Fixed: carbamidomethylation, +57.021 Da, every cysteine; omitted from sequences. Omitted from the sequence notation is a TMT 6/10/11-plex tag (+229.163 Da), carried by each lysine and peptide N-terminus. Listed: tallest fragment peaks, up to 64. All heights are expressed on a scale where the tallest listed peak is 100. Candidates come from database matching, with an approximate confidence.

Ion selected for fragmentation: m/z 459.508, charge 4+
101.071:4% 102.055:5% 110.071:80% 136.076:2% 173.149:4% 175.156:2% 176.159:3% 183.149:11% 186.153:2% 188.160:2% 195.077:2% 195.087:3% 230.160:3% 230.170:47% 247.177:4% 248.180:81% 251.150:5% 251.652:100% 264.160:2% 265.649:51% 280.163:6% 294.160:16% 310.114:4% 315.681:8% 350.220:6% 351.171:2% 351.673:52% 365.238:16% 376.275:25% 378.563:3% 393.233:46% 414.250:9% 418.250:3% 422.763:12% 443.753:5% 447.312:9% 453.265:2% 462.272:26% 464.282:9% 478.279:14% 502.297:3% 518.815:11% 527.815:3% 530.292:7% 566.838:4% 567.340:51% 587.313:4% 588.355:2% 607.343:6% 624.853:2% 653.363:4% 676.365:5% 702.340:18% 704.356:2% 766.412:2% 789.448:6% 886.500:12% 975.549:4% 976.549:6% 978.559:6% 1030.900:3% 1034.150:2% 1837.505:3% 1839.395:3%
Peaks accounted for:
m/z 376.275: y1
m/z 350.220: b4(2+)
m/z 414.250: b5(2+)
m/z 478.279: b6(2+)
m/z 527.815: b7(2+)
m/z 588.355: y3-CH4SO
m/z 101.071: imm Q
m/z 102.055: imm E
m/z 230.170: whole tag
Proposed peptide: RALEQQVEEM(ox)K
Match probability: 90%
Next best: n/a
Modifications: oxidation on M10 | Formula: C72[13C]8H137N19[15N]2O25S | Share of listed intensity explained: 13% | Cleavages seen: 5 of 10 | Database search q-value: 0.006 | From protein: Myosin-9 (Myh9, Q8VDD5) | Organism: Mus musculus

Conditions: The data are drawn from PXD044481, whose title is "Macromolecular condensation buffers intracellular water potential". The sample was obtained from Mus musculus. Experimental condition: material: primary lung fibroblasts; tmt channels: control, hypoosmotic, hyperosmotic, low temperature, high temperature (duplicates) mixed in one run. Digestion protease: trypsin. Fragmentation by HCD; spectra measured on Q Exactive.